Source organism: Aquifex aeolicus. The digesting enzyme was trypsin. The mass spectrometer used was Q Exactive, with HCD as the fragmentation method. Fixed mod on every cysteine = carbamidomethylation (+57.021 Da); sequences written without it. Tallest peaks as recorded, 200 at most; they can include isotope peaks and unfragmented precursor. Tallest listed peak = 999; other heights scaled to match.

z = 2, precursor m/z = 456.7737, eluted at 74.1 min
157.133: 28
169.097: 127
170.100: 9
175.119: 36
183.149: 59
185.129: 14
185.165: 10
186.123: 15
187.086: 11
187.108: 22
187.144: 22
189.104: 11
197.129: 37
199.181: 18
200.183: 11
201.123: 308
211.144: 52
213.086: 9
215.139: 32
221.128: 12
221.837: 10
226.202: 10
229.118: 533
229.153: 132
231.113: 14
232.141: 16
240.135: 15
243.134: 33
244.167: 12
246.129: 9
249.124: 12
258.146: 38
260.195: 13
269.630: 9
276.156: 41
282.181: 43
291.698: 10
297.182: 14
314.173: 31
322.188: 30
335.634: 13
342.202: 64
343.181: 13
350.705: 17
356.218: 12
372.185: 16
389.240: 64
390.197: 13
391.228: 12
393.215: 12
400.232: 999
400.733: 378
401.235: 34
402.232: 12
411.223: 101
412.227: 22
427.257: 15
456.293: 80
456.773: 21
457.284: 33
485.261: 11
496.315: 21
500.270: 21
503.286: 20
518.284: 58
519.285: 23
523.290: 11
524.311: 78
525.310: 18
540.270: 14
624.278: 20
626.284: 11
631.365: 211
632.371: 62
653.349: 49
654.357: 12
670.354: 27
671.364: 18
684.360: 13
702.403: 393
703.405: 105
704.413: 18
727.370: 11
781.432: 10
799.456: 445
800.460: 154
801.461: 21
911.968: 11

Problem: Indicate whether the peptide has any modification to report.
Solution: No, none to report.

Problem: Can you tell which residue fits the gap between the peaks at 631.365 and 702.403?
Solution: The distance between the peaks is 71.038, which fits the residue mass of alanine (A), 71.037.

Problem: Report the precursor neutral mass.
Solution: It comes to 911.533 Da, via (m/z − 1.00728) × 2.

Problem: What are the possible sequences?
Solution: IPALEIEK
Est. probability: 99%

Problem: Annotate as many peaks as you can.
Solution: y7^2+ at 400.232, y7 at 799.456, y6 at 702.403, y7^2+ isotope at 400.733, y5 at 631.365, y7 isotope at 800.460, internal-PA at 169.097, y6 isotope at 703.405, internal-PALE at 411.223, b5 at 524.311, y3 at 389.240, y5 isotope at 632.371, a2 at 183.149, y4 at 518.284, b2 at 211.144, internal-PALEIE at 653.349, b3 at 282.181, y2 at 276.156, y2-18 at 258.146, y7^2+ 2nd isotope at 401.235, internal-LE at 243.134, internal-LE-28 at 215.139, internal-ALE at 314.173, internal-AL-28 at 157.133, y4 isotope at 519.285, internal-PALE isotope at 412.227, prec^2+ at 456.773, y4-18 at 500.270, y7 2nd isotope at 801.461, a5 at 496.315, b5 isotope at 525.310, y6 2nd isotope at 704.413, internal-ALEI at 427.257, internal-AL at 185.129, internal-LEI at 356.218, y7-18^2+ at 391.228, internal-PALEIE isotope at 654.357, internal-LEIE at 485.261, internal-PA isotope at 170.100

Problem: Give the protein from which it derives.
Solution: Probable DNA ligase (lig, O67398), residues 75 to 82.

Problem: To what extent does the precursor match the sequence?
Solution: Computed m/z 456.7737, giving +0.1 ppm error.